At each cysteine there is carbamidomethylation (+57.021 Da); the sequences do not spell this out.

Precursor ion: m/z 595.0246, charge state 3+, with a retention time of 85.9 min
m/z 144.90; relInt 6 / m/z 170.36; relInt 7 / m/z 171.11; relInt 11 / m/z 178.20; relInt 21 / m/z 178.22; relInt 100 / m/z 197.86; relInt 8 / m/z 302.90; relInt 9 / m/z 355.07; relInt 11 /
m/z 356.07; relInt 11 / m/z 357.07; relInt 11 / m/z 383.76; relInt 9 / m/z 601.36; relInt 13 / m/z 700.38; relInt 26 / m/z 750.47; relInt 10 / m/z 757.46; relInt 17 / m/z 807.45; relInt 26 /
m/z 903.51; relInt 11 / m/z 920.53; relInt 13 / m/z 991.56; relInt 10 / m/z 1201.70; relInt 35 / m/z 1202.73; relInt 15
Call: VAGQLLPLAYNLLK(gg)R (strong)
Modifications: a diglycine remnant of ubiquitin on K14 | Chemical formula: C82H139N23O21 | Calculated monoisotopic mass: 1782.0516 Da | Precursor error: +0.2 ppm | Backbone bonds with an ion: 5 of 14 | Precursor neutral mass: 1782.052 Da | Order not fixed by the main ion series: V1-A2, G3-L6, P7-L8, N11-R15
Peaks accounted for: b2 (171.11), y9 2+ (601.36), y5 (757.46), y6-NH3 (903.51), y6 (920.53), y7 (991.56), y9 (1201.70)

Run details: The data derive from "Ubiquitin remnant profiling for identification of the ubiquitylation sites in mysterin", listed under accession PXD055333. Sample organism: Homo sapiens. Recorded for this sample: strain: HEK293T; material: cells; genotype: mysterin ATPase mutant (K2426A/K2775A) overexpression; extract: K-ε-GG ubiquitin remnant peptide enrichment. The protease here was trypsin. Acquisition details: instrument Orbitrap Fusion Lumos, fragmentation HCD.